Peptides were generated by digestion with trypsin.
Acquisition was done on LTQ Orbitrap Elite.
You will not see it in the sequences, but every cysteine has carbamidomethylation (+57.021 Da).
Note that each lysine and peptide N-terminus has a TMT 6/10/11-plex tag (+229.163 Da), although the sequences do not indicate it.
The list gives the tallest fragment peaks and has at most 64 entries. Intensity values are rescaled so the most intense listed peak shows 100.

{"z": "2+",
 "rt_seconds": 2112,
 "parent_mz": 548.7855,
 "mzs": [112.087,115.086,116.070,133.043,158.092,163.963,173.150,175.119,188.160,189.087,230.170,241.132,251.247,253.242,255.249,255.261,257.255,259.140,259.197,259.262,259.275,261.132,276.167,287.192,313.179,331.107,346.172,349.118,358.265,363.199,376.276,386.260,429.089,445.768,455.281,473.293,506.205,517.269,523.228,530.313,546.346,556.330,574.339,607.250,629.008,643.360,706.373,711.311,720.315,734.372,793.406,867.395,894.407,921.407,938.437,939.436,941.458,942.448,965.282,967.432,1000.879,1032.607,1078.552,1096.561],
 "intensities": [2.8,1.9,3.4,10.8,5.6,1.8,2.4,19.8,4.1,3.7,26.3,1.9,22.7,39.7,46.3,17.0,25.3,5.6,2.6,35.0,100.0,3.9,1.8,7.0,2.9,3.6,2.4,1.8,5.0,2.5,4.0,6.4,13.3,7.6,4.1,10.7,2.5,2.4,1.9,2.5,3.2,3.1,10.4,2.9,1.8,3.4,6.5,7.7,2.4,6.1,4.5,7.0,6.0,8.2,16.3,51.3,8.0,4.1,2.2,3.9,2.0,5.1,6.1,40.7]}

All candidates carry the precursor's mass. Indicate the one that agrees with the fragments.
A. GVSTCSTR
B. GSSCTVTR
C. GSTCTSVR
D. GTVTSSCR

A fits best. Matched b and y ions per candidate: 10 for A, 3 for B, 2 for C and 2 for D.

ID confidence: very high, 99%
Peak assignments:
175.12	y1
276.17	y2
363.20	y3
523.23	y4
711.31	y6
287.19	b1
386.26	b2
473.29	b3
574.34	b4
734.37	b5
158.09	y1-NH3
259.14	y2-NH3
346.17	y3-NH3
506.21	y4-NH3
607.25	y5-NH3
455.28	b3-H2O
556.33	b4-H2O
259.20	a1
358.27	a2
546.35	a4
706.37	a5
1096.56	precursor
112.09	imm(R-NH3)
133.04	imm(C(cam))
230.17	whole tag